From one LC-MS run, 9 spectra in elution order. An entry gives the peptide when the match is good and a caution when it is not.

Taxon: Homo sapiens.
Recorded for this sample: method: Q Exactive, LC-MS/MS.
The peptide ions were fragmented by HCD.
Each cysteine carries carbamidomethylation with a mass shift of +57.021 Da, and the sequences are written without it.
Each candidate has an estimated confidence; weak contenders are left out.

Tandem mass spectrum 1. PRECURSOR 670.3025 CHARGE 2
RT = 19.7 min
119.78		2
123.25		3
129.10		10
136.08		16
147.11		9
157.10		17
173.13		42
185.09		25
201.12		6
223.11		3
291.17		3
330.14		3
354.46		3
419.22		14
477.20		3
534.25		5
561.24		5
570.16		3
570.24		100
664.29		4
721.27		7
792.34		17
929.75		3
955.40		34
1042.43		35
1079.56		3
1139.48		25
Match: SLPSYEEDQGSK (high)
Calculated mass: 1338.5939 Da | Protein: HIG1 domain family member 1A, mitochondrial (HIGD1A, Q9Y241) | Stretches of unproven order: S1-L2, G10-S11
Explained peaks: y10 2+ = 570.24 | a2 = 173.13 | y9 = 1042.43 | y8 = 955.40 | int. PS = 185.09 | y10 = 1139.48 | y7 = 792.34 | int. PS-CO = 157.10 | imm Y = 136.08 | y4 = 419.22 | y1-H2O = 129.10 | y1 = 147.11 | int. PSYEED = 721.27 | b2 = 201.12 | y10-H2O 2+ = 561.24 | y5 = 534.25 | y3 = 291.17 | int. PSYE = 477.20

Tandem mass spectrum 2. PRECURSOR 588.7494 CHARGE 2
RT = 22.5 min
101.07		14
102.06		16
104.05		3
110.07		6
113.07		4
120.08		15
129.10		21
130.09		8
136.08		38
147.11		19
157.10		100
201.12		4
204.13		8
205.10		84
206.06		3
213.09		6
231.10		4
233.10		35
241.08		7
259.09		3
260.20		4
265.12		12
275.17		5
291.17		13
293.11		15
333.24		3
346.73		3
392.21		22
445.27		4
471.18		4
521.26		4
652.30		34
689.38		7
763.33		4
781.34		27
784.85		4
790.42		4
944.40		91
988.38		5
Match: TMYEMETSGK (high)
Calculated mass: 1175.4839 Da | Protein: Mitochondrial ornithine transporter 1 (SLC25A15, Q9Y619) | Stretches of unproven order: T1-M2
Explained peaks: y8 = 944.40 | a2 = 205.10 | imm Y = 136.08 | b2 = 233.10 | y6 = 652.30 | y7 = 781.34 | y4 = 392.21 | y1-H2O = 129.10 | y1 = 147.11 | imm E = 102.06 | int. YE = 293.11 | y3 = 291.17 | int. YE-CO = 265.12 | y2 = 204.13 | y1-NH3 = 130.09 | int. ET-H2O = 213.09 | int. ET = 231.10 | y5 = 521.26 | y7-H2O = 763.33 | imm M = 104.05

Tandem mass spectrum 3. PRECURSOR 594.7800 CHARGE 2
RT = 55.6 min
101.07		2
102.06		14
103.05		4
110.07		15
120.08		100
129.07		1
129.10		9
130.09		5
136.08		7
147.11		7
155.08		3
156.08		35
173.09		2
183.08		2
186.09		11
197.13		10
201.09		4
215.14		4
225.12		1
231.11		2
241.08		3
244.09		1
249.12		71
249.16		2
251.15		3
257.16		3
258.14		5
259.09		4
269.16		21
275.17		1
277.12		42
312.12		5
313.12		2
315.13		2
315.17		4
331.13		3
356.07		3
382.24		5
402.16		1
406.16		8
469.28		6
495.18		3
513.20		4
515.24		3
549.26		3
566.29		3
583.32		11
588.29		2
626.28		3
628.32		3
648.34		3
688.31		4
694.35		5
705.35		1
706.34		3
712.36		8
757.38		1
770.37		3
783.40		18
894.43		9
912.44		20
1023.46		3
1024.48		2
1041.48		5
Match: FEEAENSLLH (high)
Calculated mass: 1187.5459 Da | Protein: Serum paraoxonase/arylesterase 2 (PON2, Q15165) | Stretches of unproven order: none
Explained peaks: imm F = 120.08 | a2 = 249.12 | b2 = 277.12 | y1 = 156.08 | y2 = 269.16 | y8 = 912.44 | y7 = 783.40 | imm H = 110.07 | imm E = 102.06 | y5 = 583.32 | y8-H2O = 894.43 | y6 = 712.36 | b3 = 406.16 | y4 = 469.28 | y3 = 382.24 | y6-H2O = 694.35 | y9 = 1041.48 | int. EA = 201.09 | int. NSL = 315.17 | int. EE = 259.09 | y2-H2O = 251.15 | int. EE-H2O = 241.08 | y5-NH3 = 566.29 | int. EA-H2O = 183.08 | int. AEN = 315.13 | int. EA-CO = 173.09 | int. AENS = 402.16 | int. EN = 244.09

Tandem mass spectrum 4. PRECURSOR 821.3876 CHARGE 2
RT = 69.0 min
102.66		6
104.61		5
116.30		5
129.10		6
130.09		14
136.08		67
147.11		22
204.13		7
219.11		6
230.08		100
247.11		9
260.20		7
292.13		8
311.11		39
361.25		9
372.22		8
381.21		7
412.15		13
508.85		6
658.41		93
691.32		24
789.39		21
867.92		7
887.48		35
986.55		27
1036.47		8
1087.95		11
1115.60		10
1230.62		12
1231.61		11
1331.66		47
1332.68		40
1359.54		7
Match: YM(+15.99)TDEVNDPSLTIK (high)
Calculated mass: 1640.7604 Da | Protein: Cytochrome c oxidase subunit 2 (MT-CO2, P00403) | Stretches of unproven order: Y1-M2, N7-D8, P9-L11
Explained peaks: y6 = 658.41 | imm Y = 136.08 | y12 = 1331.66 | b2 = 311.11 | y8 = 887.48 | y9 = 986.55 | y1 = 147.11 | parent-CH4SO 2+ = 789.39 | y1-NH3 = 130.09 | b3 = 412.15 | y11 = 1230.62 | y10 = 1115.60 | y3 = 361.25 | b2-CH4SO = 247.11 | y2 = 260.20 | y1-H2O = 129.10

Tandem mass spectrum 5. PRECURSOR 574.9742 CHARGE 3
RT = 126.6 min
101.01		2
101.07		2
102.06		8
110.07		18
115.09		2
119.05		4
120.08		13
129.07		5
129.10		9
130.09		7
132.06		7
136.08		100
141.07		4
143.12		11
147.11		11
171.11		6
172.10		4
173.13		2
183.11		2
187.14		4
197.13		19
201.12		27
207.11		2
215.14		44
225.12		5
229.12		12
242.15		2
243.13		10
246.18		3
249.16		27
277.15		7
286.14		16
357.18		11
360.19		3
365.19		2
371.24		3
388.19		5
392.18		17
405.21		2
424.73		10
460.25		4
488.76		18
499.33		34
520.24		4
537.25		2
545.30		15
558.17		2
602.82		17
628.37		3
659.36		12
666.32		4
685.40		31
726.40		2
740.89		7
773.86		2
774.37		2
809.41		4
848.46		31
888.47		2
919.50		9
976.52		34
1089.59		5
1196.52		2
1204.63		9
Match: ELYIDIGAYGEPRVK (high)
Calculated mass: 1721.8988 Da | Protein: Delta(24)-sterol reductase (DHCR24, Q15392) | Stretches of unproven order: E1-L2, P12-R13
Explained peaks: imm Y = 136.08 | a2 = 215.14 | y9 = 976.52 | y4 = 499.33 | y7 = 848.46 | y6 = 685.40 | int. LY-CO = 249.16 | int. ID-CO = 201.12 | y9 2+ = 488.76 | y11 2+ = 602.82 | int. YID = 392.18 | int. DIG = 286.14 | y10 2+ = 545.30 | int. ID = 229.12 | y12 2+ = 659.36 | y1 = 147.11 | int. DIGA = 357.18 | int. IG-CO = 143.12 | b2 = 243.13 | y7 2+ = 424.73 | y1-H2O = 129.10 | y8 = 919.50 | y11 = 1204.63 | a1 = 102.06 | y13 2+ = 740.89 | int. LY = 277.15 | y1-NH3 = 130.09 | int. IG = 171.11 | int. GA = 129.07 | b3-H2O = 388.19 | y10 = 1089.59 | b2-H2O = 225.12 | y8 2+ = 460.25 | y2 = 246.18 | y5 = 628.37 | int. GA-CO = 101.07 | int. IGA = 242.15 | int. IGAY = 405.21

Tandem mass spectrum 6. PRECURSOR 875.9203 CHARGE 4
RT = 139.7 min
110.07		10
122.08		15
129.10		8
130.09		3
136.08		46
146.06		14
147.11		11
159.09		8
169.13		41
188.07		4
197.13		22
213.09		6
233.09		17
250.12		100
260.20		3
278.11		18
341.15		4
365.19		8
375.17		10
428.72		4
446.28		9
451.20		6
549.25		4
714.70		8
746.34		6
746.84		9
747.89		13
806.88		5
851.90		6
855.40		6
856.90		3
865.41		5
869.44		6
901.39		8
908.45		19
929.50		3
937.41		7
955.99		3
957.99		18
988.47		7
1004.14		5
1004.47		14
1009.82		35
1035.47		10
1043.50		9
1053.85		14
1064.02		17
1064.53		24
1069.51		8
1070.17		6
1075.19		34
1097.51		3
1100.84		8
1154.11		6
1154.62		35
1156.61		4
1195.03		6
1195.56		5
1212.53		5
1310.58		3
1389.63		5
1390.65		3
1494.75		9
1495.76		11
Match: NYPVPVRDDGNM(+15.99)PDVPSHPQDPQGPSLEWLK (fairly high)
Calculated mass: 3499.6467 Da | Protein: NADH dehydrogenase [ubiquinone] 1 alpha subcomplex subunit 3 (NDUFA3, O95167) | Stretches of unproven order: N1-Y2, P5-M12, P13-D14, P16-H18, P19-D21, P22-Q23, G24-E28
Explained peaks: a2 = 250.12 | imm Y = 136.08 | int. PV-CO = 169.13 | y27 3+ = 1009.82 | y10 = 1154.62 | y29 3+ = 1075.19 | y19 2+ iso1 = 1064.53 | int. PV = 197.13 | y16 2+ = 908.45 | y17 2+ = 957.99 | b2 = 278.11 | y19 2+ = 1064.02 | y13 2+ = 747.89 | y1 = 147.11 | y13 iso1 = 1495.76 | imm H = 110.07 | b3 = 375.17 | b19-H2O 2+ = 1043.50 | y3 = 446.28 | y13 = 1494.75 | imm W = 159.09 | y1-H2O = 129.10 | int. PD = 213.09 | int. PQD = 341.15 | y8 = 929.50 | y2 = 260.20 | y1-NH3 = 130.09

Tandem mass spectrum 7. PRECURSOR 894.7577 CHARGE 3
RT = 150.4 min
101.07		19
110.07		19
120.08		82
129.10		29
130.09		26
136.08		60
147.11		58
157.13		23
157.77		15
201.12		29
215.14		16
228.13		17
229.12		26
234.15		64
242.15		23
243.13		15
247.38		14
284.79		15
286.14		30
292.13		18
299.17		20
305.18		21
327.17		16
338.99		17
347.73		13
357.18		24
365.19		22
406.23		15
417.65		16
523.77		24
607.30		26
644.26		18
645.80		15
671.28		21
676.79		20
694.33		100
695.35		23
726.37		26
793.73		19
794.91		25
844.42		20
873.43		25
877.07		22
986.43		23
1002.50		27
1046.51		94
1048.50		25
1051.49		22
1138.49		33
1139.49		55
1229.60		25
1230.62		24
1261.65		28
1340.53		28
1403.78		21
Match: ALGLDQQFAGLDLN(+0.98)SSDNQSGGSTASK (very low); ALGLDQQFAGLDLNSSDN(+0.98)QSGGSTASK (very low); ALGLDQQFAGLDLNSSDNQSGGSTASK isolated at M+1 (very low); ALGLDQQFAGLDLNSSDNQ(+0.98)SGGSTASK (very low)
Protein: ATP-dependent RNA helicase DDX3X (DDX3X, O00571)
Explained peaks under the best match: y8 = 694.33 | imm F = 120.08 | y2 = 234.15 | y1 = 147.11 | y12 = 1138.49 | int. GLD = 286.14 | y1-H2O = 129.10 | y14 = 1340.53 | y1-NH3 = 130.09 | y7 = 607.30 | b7 = 726.37 | b12 = 1229.60 | b8 = 873.43 | int. LDQ = 357.18 | a2 = 157.13 | b3 = 242.15 | y3 = 305.18 | imm Q = 101.07 | y4 = 406.23

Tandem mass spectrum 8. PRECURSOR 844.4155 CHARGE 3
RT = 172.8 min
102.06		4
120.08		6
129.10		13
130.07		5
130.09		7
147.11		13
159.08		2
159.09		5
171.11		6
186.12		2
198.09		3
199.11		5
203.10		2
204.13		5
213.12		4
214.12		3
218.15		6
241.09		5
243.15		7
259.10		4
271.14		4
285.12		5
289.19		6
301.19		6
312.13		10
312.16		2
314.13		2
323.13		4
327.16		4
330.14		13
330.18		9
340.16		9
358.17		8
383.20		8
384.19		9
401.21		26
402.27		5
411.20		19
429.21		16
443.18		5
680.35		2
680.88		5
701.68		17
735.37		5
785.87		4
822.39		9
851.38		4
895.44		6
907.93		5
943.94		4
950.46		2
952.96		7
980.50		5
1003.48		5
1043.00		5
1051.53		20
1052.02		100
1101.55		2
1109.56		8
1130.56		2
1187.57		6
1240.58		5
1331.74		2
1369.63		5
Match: ASGGGVPTDEEQ(+0.98)ATGLEREIMLAAK (fairly high)
Calculated mass: 2530.2221 Da | Protein: Cytochrome c oxidase subunit 5B, mitochondrial (COX5B, P10606) | Stretches of unproven order: A1-S2, E10-A13, T14-M21
Explained peaks: y19 2+ = 1052.02 | a6 = 401.21 | b6-H2O = 411.20 | b6 = 429.21 | y1 = 147.11 | b5 = 330.14 | y1-H2O = 129.10 | b5-H2O = 312.13 | y17 2+ = 952.96 | y1-NH3 = 130.09 | y3 = 289.19 | y2 = 218.15 | int. GL = 171.11 | y16 2+ = 895.44 | int. PT = 199.11 | y19-H2O 2+ = 1043.00 | y18 2+ = 1003.48 | y4 = 402.27 | int. PTDE = 443.18 | int. SGGG = 259.10 | int. GGGV = 271.14 | imm E = 102.06 | int. GGV = 214.12 | b3-H2O = 198.09 | b2 = 159.08 | int. PTD = 314.13 | y20 2+ = 1101.55 | y12 = 1331.74

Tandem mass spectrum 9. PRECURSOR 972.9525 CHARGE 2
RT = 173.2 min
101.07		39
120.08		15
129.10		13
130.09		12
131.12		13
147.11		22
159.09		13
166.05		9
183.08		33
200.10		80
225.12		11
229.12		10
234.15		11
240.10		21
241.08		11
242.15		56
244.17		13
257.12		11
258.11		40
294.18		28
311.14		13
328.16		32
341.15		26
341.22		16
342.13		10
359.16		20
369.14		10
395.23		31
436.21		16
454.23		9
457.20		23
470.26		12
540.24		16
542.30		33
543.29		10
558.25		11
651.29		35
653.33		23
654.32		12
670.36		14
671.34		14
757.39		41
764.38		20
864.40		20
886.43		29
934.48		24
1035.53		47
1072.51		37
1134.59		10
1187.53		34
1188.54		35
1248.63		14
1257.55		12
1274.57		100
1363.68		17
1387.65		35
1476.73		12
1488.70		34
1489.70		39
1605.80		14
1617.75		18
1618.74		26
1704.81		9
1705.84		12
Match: AQQETLSDWESQFTFK (high)
Calculated mass: 1943.8901 Da | Protein: Membrane-associated progesterone receptor component 1 (PGRMC1, O00264) | Stretches of unproven order: A1-Q2
Explained peaks: y10 = 1274.57 | b2 = 200.10 | y6 = 757.39 | int. QE = 258.11 | imm Q = 101.07 | y12 iso1 = 1489.70 | y8 = 1072.51 | y9 iso1 = 1188.54 | y11 = 1387.65 | y9 = 1187.53 | y12 = 1488.70 | b2-NH3 = 183.08 | y4 = 542.30 | b3 = 328.16 | y3 = 395.23 | y7 = 886.43 | y2 = 294.18 | y13 iso1 = 1618.74 | int. QET-H2O = 341.15 | b4 = 457.20 | b6-H2O = 653.33 | y1 = 147.11 | int. QE-H2O = 240.10 | int. QET = 359.16 | y14-H2O 2+ = 864.40 | y13 = 1617.75 | b5-H2O = 540.24 | imm F = 120.08 | b6 = 671.34 | y5 = 670.36 | imm W = 159.09 | y1-H2O = 129.10 | b3-NH3 = 311.14 | y1-NH3 = 130.09 | b11-H2O = 1257.55 | int. QQ = 257.12 | b5 = 558.25